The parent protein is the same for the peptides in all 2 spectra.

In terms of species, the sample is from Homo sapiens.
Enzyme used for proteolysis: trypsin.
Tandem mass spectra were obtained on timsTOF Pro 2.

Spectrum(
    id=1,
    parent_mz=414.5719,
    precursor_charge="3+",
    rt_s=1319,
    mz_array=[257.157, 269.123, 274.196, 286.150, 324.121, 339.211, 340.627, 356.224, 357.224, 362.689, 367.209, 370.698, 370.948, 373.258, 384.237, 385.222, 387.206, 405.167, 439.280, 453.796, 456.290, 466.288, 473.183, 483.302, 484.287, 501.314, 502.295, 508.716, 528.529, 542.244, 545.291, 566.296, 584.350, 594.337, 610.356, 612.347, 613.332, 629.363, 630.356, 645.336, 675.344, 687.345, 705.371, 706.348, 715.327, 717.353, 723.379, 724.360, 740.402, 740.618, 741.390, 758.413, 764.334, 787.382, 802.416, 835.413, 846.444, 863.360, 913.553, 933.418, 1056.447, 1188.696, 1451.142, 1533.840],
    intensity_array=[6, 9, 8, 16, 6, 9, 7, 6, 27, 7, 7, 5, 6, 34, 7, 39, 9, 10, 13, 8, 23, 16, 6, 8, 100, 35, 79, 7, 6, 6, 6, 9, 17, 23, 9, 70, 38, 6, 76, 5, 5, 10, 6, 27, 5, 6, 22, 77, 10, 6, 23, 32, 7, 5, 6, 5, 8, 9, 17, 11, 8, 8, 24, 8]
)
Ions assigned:
mz,ion
484.287,b4
502.295,y4
630.356,y5
612.347,b5
385.222,b3
613.332,y5-NH3
373.258,y3
758.413,y6
357.224,a3
456.290,a4
741.390,y6-NH3
594.337,b5-H2O
723.379,b6-NH3
584.350,a5
286.150,b2
740.402,b6
269.123,b2-NH3
483.302,internal RVVQ
367.209,b3-H2O
356.224,y3-NH3
257.157,y2-NH3
Candidate: ERVVQQEVVR, probability 0.99

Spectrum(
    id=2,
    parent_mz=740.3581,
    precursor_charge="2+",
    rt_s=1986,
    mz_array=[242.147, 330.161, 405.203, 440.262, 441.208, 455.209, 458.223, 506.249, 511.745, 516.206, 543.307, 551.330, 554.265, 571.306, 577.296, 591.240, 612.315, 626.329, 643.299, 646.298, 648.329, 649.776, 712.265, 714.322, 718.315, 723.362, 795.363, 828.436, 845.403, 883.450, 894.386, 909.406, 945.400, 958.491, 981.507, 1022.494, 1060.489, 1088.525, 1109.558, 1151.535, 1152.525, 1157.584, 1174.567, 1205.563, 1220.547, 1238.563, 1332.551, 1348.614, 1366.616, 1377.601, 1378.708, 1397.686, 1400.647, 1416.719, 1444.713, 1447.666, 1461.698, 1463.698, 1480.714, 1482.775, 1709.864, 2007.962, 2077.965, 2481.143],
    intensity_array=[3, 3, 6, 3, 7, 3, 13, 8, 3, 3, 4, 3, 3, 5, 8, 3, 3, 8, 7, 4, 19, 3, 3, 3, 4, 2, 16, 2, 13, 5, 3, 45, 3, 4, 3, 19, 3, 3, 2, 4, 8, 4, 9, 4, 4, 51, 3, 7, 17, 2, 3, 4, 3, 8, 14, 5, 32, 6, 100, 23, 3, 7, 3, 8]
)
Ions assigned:
mz,ion
1238.563,y11
909.406,y8
648.329,y6
1022.494,y9
1366.616,y12
795.363,y7
845.403,y8-CH4SO
458.223,b4
1174.567,y11-CH4SO
506.249,y4
577.296,y5
1348.614,y12-H2O
405.203,y3
571.306,b5
1151.535,y10
1220.547,y11-H2O
958.491,y9-CH4SO
455.209,y8++
511.745,y9++
242.147,b2
Candidate: LQSEINM[+15.9949]AATETR, probability 0.99

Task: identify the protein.
Periplakin (PPL, O60437).